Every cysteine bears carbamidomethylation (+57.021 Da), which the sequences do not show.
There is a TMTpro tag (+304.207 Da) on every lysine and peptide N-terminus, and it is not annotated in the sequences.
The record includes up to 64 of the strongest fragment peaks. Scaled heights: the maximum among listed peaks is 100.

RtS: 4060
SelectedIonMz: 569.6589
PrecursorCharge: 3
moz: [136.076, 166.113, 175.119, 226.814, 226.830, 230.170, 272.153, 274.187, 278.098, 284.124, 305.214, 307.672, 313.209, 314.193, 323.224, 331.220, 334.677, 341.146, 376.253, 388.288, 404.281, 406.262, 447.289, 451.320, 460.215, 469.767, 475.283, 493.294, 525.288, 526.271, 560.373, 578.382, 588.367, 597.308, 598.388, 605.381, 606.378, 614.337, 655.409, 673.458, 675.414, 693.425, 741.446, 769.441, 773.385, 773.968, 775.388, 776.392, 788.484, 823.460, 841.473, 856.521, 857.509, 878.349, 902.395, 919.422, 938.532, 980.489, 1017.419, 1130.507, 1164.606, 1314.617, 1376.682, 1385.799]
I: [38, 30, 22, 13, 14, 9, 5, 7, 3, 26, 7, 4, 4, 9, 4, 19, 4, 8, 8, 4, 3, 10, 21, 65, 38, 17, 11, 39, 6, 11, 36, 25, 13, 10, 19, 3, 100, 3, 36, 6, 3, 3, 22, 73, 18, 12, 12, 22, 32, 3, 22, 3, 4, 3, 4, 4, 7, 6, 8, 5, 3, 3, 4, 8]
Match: TSLYPADGFK
Assignment confidence: 0.99
Molecular formula: C67[13C]14H125N13[15N]4O22; Calculated monoisotopic mass: 1705.9536 Da; Explained intensity: 55%; Backbone bonds with an ion: 8 of 9; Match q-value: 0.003; Source protein: Uncharacterized protein (Bd2302, Q6MKT1); Organism: Bdellovibrio bacteriovorus; Order taken from the database: A6-D7
Marked peaks:
136.08  imm. Y
284.12  int. PAD
305.21  cleaved tag
341.15  int. PADG
406.26  b1
451.32  y1
469.77  y6++
475.28  b2-H2O
493.29  b2
578.38  a3
588.37  b3-H2O
598.39  y2
606.38  b3
655.41  y3
741.45  a4
769.44  b4
823.46  y5-H2O
841.47  y5
938.53  y6

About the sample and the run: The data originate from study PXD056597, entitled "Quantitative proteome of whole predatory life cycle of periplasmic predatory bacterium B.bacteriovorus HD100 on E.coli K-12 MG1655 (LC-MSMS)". Sample from Bdellovibrio bacteriovorus HD100. Experimental condition: strain: HD100 and K-12 MG1655; material: cell pellet; genotype: wild type; medium: Ca/HEPES buffer. For digestion, trypsin was used. Analysis was carried out on Orbitrap Fusion Lumos.